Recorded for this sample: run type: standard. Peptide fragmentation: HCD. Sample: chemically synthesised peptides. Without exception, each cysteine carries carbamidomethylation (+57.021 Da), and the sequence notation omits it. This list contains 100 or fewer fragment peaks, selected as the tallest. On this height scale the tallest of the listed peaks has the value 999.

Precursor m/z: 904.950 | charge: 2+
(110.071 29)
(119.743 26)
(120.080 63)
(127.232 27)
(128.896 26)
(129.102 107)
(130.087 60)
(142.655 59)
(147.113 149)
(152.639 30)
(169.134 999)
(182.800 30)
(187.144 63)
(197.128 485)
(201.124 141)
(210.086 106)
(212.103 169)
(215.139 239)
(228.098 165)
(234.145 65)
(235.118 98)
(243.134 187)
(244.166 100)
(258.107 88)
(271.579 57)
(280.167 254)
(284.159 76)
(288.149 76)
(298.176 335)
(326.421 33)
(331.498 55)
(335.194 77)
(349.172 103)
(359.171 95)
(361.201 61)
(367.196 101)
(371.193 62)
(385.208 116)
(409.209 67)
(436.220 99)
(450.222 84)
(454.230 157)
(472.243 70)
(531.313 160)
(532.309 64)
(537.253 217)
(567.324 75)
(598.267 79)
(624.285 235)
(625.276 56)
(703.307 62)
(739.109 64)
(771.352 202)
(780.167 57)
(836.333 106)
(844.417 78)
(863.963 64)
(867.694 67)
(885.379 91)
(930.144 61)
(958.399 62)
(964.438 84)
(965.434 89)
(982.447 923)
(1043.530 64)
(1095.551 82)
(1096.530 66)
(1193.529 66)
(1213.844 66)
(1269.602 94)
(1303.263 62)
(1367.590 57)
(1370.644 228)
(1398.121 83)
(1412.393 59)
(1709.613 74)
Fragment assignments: 982.447: y9+; 298.176: int PVT; 280.167: int PVT-H2O; 215.139: a2+; 624.285: y6+; 1370.644: y13+; 537.253: y5+; 771.352: y7+; 243.134: b2+; 147.113: y1+; 385.208: int PVTS; 129.102: y1-H2O+; 349.172: y3+; 359.171: int PNF; 1269.602: y12+; 965.434: y9-NH3+; 450.222: y4+; 964.438: y9-H2O+; 472.243: int PVTSS; 120.080: imm. F; 130.087: y1-NH3+
Match: LEPVTSSLPNFSSTSDK
Certainty: 99%
Elemental formula: C78H125N19O30; Explained intensity: 42%; Neutral mass: 1807.885 Da; Residues whose order the peaks leave open: L1-E2, P3-V4, S6-L8, P9-N10, S15-D16